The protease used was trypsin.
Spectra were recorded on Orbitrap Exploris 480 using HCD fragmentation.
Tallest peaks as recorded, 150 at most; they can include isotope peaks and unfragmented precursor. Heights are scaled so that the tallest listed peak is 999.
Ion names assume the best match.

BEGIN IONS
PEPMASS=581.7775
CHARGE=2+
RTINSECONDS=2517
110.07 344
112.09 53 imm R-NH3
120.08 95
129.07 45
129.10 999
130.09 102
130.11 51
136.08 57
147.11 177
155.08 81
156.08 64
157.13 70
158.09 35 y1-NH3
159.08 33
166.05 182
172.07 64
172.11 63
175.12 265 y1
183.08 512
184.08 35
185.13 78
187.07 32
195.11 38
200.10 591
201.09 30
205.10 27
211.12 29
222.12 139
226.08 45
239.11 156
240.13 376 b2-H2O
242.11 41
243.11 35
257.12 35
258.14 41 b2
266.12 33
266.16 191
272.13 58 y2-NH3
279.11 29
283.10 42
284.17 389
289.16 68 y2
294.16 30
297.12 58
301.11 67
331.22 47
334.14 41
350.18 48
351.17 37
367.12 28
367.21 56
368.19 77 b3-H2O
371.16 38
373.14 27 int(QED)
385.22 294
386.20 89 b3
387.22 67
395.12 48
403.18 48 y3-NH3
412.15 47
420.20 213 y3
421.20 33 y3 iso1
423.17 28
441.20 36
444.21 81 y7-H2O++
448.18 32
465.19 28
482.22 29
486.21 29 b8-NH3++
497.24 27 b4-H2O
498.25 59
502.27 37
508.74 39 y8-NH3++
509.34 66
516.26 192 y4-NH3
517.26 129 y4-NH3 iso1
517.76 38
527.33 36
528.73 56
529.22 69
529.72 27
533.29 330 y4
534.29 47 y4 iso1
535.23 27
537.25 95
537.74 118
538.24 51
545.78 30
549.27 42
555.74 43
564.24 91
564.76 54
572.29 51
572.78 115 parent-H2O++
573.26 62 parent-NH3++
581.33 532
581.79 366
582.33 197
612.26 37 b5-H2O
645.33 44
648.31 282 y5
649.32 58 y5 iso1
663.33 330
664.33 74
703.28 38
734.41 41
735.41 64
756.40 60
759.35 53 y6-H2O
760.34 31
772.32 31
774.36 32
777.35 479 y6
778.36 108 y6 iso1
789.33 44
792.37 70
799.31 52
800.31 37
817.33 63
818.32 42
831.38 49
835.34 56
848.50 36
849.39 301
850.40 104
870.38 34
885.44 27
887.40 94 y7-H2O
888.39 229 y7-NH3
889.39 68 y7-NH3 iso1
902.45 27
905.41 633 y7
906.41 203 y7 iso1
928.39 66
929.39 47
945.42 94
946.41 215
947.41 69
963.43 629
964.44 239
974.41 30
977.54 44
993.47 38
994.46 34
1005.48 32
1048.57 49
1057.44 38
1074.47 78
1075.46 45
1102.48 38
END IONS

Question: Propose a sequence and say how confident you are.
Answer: EKQEDIMNR, probability 0.99

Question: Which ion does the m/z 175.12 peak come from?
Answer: Peak at m/z 175.12, assigned y1: the last residue (R), charge 1+.

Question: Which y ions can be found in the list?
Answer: y1, y2, y3, y4, y5, y6 and y7.

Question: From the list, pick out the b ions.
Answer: b2 and b3.

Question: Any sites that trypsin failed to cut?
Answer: The enzyme failed to cut after K2, giving a count of 1.